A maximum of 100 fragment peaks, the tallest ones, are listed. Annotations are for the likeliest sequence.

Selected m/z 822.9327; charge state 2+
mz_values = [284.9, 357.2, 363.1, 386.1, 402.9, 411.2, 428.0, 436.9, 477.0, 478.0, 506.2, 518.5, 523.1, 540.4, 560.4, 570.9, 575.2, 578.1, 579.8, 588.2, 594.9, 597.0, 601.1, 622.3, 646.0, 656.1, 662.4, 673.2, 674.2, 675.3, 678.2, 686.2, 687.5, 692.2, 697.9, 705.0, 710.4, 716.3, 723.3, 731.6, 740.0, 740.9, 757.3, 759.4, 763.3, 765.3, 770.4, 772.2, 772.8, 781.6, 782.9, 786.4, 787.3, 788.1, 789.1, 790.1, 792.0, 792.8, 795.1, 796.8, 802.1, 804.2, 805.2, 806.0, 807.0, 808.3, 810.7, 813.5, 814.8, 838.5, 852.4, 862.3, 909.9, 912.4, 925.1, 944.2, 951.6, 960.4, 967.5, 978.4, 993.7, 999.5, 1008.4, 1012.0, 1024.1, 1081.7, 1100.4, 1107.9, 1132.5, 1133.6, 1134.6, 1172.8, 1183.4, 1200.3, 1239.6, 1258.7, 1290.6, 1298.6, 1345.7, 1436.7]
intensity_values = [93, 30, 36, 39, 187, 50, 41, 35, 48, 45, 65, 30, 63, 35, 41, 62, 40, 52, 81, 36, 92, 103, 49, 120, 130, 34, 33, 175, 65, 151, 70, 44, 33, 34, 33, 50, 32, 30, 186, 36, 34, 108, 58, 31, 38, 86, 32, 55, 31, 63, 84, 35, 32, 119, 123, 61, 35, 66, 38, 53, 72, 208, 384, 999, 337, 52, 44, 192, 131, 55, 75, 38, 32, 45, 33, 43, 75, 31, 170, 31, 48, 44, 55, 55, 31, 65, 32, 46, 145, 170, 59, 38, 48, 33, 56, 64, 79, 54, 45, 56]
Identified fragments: y(5) = 588.2, y(6) +S = 675.3, y(7) +Y = 838.5, y(8) +E = 967.5, y(12) = 1436.7, b(6) = 678.2, b(10)^2 = 579.8, b(11)-H2O = 1239.6, prec-NH3^2 = 814.8
Interpretation: AHNELLEYSTVLQK
Certainty: 99%
Modifications: none
Elemental formula: C73H117N19O24
Precursor error: -0.6 ppm
Bond coverage: 6 of 13
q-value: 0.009

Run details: The proteins had been digested by trypsin. Fragment ions were generated by CID. Fragment m/z values are accurate only to about 0.5.